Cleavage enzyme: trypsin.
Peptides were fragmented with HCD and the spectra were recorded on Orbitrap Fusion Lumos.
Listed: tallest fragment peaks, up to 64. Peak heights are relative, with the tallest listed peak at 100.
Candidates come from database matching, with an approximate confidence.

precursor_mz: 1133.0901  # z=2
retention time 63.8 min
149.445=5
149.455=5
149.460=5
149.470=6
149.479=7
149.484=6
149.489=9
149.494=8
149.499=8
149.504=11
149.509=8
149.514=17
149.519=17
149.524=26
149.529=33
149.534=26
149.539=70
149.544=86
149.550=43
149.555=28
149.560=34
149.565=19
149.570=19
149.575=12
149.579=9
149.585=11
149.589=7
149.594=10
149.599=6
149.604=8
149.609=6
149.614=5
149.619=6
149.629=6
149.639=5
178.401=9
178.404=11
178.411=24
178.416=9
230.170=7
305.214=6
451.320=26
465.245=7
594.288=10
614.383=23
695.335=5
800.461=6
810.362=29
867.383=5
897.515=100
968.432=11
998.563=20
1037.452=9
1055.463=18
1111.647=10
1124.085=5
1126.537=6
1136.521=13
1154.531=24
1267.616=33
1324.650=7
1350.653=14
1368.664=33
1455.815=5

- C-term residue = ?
  It is lysine (K).

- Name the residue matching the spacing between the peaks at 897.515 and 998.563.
  Observed difference: 101.048. Matching residue: threonine (T). Residue mass: 101.048.

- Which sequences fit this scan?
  {"[+304.2071]-C[+57.0215]ETDGTSVLTPWYK[+304.2071]": 0.99}

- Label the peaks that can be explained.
  y1+ = 451.320, y2+ = 614.383, y3+ = 800.461, y4+ = 897.515, y5+ = 998.563, y6+ = 1111.647, y10+ = 1455.815, b1+ = 465.245, b2+ = 594.288, b3+ = 695.335, b4+ = 810.362, b5+ = 867.383, b6+ = 968.432, b7+ = 1055.463, b8+ = 1154.531, b9+ = 1267.616, b10+ = 1368.664, b7-H2O+ = 1037.452, b8-H2O+ = 1136.521, b10-H2O+ = 1350.653, a8+ = 1126.537, prec-H2O++ = 1124.085, intact tag = 305.214

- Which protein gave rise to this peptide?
  Nuclear cap-binding protein subunit 1 (NCBP1, Q09161), residues 728 to 741.

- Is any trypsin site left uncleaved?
  None.

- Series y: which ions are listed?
  y1, y2, y3, y4, y5, y6 and y10.